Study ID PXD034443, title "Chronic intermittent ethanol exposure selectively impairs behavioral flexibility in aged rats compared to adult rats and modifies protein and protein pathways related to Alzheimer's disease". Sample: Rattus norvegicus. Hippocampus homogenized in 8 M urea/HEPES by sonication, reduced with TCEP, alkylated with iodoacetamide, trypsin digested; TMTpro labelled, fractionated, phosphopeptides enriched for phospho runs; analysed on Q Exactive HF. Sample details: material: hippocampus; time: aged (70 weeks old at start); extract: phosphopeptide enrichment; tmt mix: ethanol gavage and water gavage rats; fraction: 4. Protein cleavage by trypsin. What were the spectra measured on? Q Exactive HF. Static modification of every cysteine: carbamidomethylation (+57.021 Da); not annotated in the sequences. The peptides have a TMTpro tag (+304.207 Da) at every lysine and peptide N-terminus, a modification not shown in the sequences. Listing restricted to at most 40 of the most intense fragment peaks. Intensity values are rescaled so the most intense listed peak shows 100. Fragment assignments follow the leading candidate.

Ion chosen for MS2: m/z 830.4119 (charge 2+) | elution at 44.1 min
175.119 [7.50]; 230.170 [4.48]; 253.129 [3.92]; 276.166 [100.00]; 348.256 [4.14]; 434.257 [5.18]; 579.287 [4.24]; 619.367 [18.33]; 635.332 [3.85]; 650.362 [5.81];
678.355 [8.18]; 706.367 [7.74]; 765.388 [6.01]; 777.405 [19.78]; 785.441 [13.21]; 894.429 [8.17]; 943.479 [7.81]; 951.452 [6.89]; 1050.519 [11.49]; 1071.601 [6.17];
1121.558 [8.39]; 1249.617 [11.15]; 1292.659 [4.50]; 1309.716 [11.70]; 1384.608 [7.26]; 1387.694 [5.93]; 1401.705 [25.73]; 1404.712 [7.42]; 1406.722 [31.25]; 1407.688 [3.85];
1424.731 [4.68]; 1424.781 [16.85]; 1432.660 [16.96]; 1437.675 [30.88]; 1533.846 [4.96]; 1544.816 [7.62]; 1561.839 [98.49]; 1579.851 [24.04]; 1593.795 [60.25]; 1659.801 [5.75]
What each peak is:
y2: 253.13
y5: 619.37
b1: 434.26
b3: 635.33
b4: 706.37
b5: 777.41
b10: 1407.69
y7-H3PO4: 785.44
b7-H3PO4: 943.48
b10-H3PO4: 1309.72
Suggested sequence: ENSAAPS[Phospho]PIRPH - 0.90
Precursor mass error: -0.6 ppm
Matched intensity: 15%
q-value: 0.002
Protein match: Paralemmin-1 (Palm, Q920Q0)
Protein positions: 110-121
Neutral mass: 1658.809 Da
Peptide ends: one end was not made by the enzyme
Order not shown by the fragments: N2-S3, P6-S7, P8-R10, P11-H12